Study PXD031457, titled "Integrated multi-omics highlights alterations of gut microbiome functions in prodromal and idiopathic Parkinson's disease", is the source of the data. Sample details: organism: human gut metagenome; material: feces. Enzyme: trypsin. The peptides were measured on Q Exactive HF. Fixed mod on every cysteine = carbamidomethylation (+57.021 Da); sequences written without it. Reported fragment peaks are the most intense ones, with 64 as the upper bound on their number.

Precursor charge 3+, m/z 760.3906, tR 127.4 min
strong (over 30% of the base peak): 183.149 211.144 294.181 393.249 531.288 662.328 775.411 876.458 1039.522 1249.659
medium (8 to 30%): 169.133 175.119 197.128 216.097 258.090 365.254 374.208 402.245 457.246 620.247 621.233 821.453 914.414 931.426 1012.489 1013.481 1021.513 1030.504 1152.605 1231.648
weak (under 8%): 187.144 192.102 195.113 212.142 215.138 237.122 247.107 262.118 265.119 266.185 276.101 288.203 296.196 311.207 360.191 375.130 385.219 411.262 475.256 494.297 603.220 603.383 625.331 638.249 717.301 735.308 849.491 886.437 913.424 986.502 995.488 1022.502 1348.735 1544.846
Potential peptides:
1) GSMFNTPPVVPIYTLMENLR (almost certain)
Mods: none; Formula: C103H163N25O29S2; Calculated mass: 2278.1490 Da; Mass error: +0.4 ppm; Share of listed intensity explained: 91%; Bonds covered: 14 of 19; Measured neutral mass: 2278.150 Da
Assigned peaks:
1039.52 → y8
1249.66 → y10
662.33 → y5
183.15 → int(PI-CO)
876.46 → y7
393.25 → int(PPVV)
775.41 → y6
294.18 → int(PPV)
211.14 → int(PI)
531.29 → y4
197.13 → int(PV)
402.25 → y3
175.12 → y1
1152.61 → y9
258.09 → b3-H2O
1013.48 → b10-NH3
169.13 → int(PV-CO)
1030.50 → b10
821.45 → y14++
374.21 → int(PIY)
1231.65 → y10-H2O
1012.49 → b10-H2O
620.25 → b6-H2O
931.43 → b9
914.41 → b9-NH3
621.23 → b6-NH3
216.10 → int(NT)
1021.51 → y8-H2O
296.20 → int(PVV)
385.22 → y3-NH3
603.38 → int(PPVVPI)
187.14 → int(TL-CO)
1348.74 → y11
475.26 → int(PIYT)
1022.50 → y8-NH3
913.42 → b9-H2O
276.10 → b3
247.11 → int(YT-H2O)
1544.85 → y13
375.13 → int(MEN)
288.20 → y2
735.31 → b7
195.11 → int(PP)
262.12 → int(FN)
237.12 → int(YT-CO)
265.12 → int(YT)
215.14 → int(TL)
625.33 → y10++
717.30 → b7-H2O